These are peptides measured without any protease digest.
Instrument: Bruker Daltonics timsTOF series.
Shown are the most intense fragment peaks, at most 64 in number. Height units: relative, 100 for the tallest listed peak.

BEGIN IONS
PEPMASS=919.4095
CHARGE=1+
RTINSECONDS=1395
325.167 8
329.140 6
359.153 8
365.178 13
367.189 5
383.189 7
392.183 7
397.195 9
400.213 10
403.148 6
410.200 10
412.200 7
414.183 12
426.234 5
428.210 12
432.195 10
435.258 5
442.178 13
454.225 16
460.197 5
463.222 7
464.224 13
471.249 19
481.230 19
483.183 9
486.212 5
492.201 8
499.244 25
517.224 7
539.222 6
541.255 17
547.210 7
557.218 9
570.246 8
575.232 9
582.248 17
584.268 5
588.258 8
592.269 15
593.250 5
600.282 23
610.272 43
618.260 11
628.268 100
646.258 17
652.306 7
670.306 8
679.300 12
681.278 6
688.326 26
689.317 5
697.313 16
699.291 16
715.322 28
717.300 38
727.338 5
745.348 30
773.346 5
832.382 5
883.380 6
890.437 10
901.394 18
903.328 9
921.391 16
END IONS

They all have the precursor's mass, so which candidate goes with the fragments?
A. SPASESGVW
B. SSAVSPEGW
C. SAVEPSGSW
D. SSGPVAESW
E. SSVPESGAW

Select D (SSGPVAESW).

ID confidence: 99%
Assigned peaks:
329.140  b4
400.213  a5
410.200  b5-H2O
428.210  b5
471.249  a6
481.230  b6-H2O
492.201  y4
499.244  b6
610.272  b7-H2O
670.306  y6-H2O
688.326  y6
697.313  b8-H2O
715.322  b8
727.338  y7-H2O
745.348  y7
832.382  y8
901.394  p-H2O